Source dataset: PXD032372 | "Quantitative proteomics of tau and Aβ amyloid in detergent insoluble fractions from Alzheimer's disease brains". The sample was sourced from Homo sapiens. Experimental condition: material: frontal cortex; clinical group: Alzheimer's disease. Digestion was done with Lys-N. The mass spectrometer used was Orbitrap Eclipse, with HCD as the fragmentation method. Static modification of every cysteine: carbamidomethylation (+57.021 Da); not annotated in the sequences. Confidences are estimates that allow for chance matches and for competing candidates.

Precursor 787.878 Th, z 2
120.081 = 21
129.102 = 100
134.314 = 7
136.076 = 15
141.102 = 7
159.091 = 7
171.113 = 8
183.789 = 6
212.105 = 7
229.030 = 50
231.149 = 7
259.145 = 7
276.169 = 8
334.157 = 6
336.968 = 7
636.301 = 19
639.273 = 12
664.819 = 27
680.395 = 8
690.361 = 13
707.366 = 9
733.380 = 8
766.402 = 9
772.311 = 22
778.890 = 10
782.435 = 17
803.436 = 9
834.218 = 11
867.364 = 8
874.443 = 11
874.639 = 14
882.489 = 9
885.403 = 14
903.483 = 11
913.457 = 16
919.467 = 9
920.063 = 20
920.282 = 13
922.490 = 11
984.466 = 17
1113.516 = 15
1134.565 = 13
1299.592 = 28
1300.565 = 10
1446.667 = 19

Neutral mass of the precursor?
1573.741 Da, where the mass equals 2 times (m/z − 1.00728).

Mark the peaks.
772.31 y7, 885.40 y8, 984.47 y9, 1113.52 y10, 1299.59 y11, 1446.67 y12, 276.17 b2, 690.36 b5, 803.44 b6, 1134.57 b9, 636.30 b10 2+, 664.82 b11 2+, 259.15 b2-NH3, 120.08 immonium F, 159.09 immonium W

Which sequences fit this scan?
KFWEVISDEHGID
Certainty: 99%

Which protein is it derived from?
Tubulin beta-3 chain (TUBB3, Q13509), residues 19 to 31; number of other genes with the same peptide: 6.